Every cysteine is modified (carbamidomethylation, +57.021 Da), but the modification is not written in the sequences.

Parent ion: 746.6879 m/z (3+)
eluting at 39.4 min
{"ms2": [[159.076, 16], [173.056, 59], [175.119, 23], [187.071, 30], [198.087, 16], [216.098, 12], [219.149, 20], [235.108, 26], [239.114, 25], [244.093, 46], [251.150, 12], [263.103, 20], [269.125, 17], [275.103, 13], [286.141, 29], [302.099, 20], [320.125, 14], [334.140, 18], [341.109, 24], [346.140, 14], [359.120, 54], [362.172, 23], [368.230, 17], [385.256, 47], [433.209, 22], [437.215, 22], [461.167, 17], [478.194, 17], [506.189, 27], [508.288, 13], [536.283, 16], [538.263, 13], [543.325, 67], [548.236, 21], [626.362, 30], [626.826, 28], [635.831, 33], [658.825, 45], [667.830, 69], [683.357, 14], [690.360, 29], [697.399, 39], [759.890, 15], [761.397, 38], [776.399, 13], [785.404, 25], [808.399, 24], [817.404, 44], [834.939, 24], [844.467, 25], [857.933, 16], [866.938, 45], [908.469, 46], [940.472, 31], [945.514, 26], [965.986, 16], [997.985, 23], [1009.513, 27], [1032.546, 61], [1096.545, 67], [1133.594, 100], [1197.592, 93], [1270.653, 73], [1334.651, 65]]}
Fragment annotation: {"175.119": "y(1) +R", "385.256": "y(3) +PI", "543.325": "y(5) +GT", "690.360": "y(6) +M(ox)", "761.397": "y(7) +A", "908.469": "y(8) +F", "1009.513": "y(9) +T", "1096.545": "y(10) +S", "1197.592": "y(11) +T", "1334.651": "y(12) +H", "667.830": "y(12)(2+)", "759.890": "y(14)(2+) +AI", "817.404": "y(15)(2+) +D", "866.938": "y(16)(2+) +V", "940.472": "y(17)(2+) +F", "997.985": "y(18)(2+) +D", "173.056": "b(2) +GD", "244.093": "b(3) +A", "359.120": "b(4) +D", "506.189": "b(5) +F", "368.230": "y(3)-17", "626.362": "y(6)-64", "697.399": "y(7)-64", "844.467": "y(8)-64", "945.514": "y(9)-64", "1032.546": "y(10)-64", "1133.594": "y(11)-64", "1270.653": "y(12)-64", "635.831": "y(12)-64(2+)", "658.825": "y(12)-18(2+)", "785.404": "y(15)-64(2+)", "808.399": "y(15)-18(2+)", "834.939": "y(16)-64(2+)", "857.933": "y(16)-18(2+)", "965.986": "y(18)-64(2+)", "341.109": "b(4)-18", "216.098": "a(3)", "478.194": "a(5)", "159.076": "GT internal", "187.071": "DA internal", "235.108": "DF-28 internal", "239.114": "HT internal", "251.150": "IH internal", "263.103": "DF internal", "286.141": "VDA internal", "302.099": "DAD internal", "334.140": "ADF internal", "362.172": "DFV internal", "433.209": "ADFV internal", "437.215": "DAIH internal"}
Proposed peptides: {"GDADFVDAIHTSTFAM(ox)GTPIR": "99%"}
Modified residues: oxidation on M16 | Chemical formula: C97H148N26O33S | Mass error: -0.2 ppm | Intensity explained: 89% | Bonds covered: 16 of 20 | Precursor neutral mass: 2237.042 Da

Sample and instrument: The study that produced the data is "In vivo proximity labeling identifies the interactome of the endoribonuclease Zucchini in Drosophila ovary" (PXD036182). Source organism: Drosophila melanogaster. The sample: material: ovary; genotype: transgenic Zucchini-TurboID; treatment: bait: Zucchini-TurboID; extract: streptavidin-enriched biotinylated peptides. The proteins had been digested by trypsin. Spectra were recorded on Orbitrap Eclipse using HCD fragmentation.